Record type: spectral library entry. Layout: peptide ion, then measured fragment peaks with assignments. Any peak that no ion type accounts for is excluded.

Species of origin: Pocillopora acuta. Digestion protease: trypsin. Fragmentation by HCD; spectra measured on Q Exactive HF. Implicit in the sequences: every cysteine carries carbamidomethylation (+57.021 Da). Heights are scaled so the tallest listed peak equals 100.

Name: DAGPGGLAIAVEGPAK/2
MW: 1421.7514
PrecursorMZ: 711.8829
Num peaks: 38
102.055 7 imm E
127.087 13 int. GP-CO
129.102 39 y1-H2O
130.087 7 y1-NH3
147.113 22 y1
155.081 17 int. GP
159.076 16 a2
171.112 7 int. GL
187.071 18 b2
201.123 10 y2-NH3
212.102 23 int. GPG
244.092 9 b3
269.125 8 int. GPGG
297.192 17 y3-H2O
315.202 16 y3
325.186 16 int. PGGL
354.214 19 y4-H2O
372.224 53 y4
396.224 17 int. PGGLA
437.174 7 b6-H2O
483.258 7 y5-H2O
501.267 29 y5
509.309 6 int. PGGLAI
550.262 10 b7-H2O
568.274 8 b7
590.340 39 y13²⁺
600.335 25 y6
618.850 10 y14²⁺
621.303 7 b8-H2O
639.309 7 b8
671.373 66 y7
702.878 7 p-H2O²⁺
784.456 55 y8
855.493 100 y9
968.581 22 y10
1025.601 30 y11
1082.621 34 y12
1179.670 12 y13
Match confidence: almost certain

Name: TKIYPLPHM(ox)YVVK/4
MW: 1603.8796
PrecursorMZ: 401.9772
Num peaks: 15
129.102 100 y1-H2O
130.086 29 y1-NH3
136.076 94 imm Y
147.112 45 y1
173.129 9 y3²⁺
230.151 8 b2
246.181 13 y2
364.706 18 y6-CH4SO²⁺
396.708 15 y6²⁺
413.235 19 y7-CH4SO²⁺
445.233 45 y7²⁺
506.298 29 b4
644.287 9 int. PHM(ox)YV
655.349 8 y5
792.402 8 y6
Match confidence: almost certain

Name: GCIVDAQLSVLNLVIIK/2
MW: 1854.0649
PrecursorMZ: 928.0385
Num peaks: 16
129.102 46 y1-H2O
130.087 15 y1-NH3
147.113 32 y1
218.059 100 b2
260.197 18 y2
331.143 78 b3
373.280 23 y3
472.352 14 y4
699.473 15 y6
812.569 20 y7
998.663 55 y9
1111.751 36 y10
1239.824 21 y11
1310.850 22 y12
1425.875 35 y13
1524.948 16 y14
Match confidence: almost certain

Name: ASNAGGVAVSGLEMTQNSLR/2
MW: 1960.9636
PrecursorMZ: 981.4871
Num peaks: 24
175.119 12 y1
240.135 7 int. AVS-H2O
258.144 16 int. AVS
273.118 9 b3
285.156 6 int. AGGV
344.155 9 b4
539.258 8 b7-H2O
540.242 21 b7-NH3
557.269 11 b7
610.294 8 b8-H2O
611.279 15 b8-NH3
628.306 10 b8
710.351 7 b9-NH3
718.387 12 y6
849.425 16 y7
978.468 18 y8
1091.554 11 y9
1148.574 37 y10
1235.605 100 y11
1334.673 46 y12
1405.710 77 y13
1504.782 10 y14
1561.803 11 y15
1618.828 21 y16
Match confidence: almost certain

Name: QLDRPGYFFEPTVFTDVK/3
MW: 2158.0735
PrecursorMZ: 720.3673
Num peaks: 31
171.113 19 int. PT-CO
173.128 18 int. TV-CO
199.108 13 int. PT
201.123 25 int. TV
214.155 12 a2
246.181 31 y2
277.118 12 int. FE
453.750 20 y8²⁺
462.258 15 y4
480.236 18 b8-H2O²⁺
609.326 34 y5
618.296 20 b10-H2O²⁺
650.327 15 b6-NH3
661.319 28 int. PTVFTD
708.394 24 y6
714.362 15 p-H2O³⁺
809.444 28 y7
813.387 34 b7-NH3
830.415 26 b7
888.482 12 y8-H2O
906.493 100 y8
949.488 19 a8
959.475 20 y16²⁺
960.461 42 b8-NH3
977.487 35 b8
1017.524 14 y9-H2O
1035.536 12 y9
1107.529 18 b9-NH3
1124.554 16 b9
1225.605 14 a10
1253.598 24 b10
Match confidence: almost certain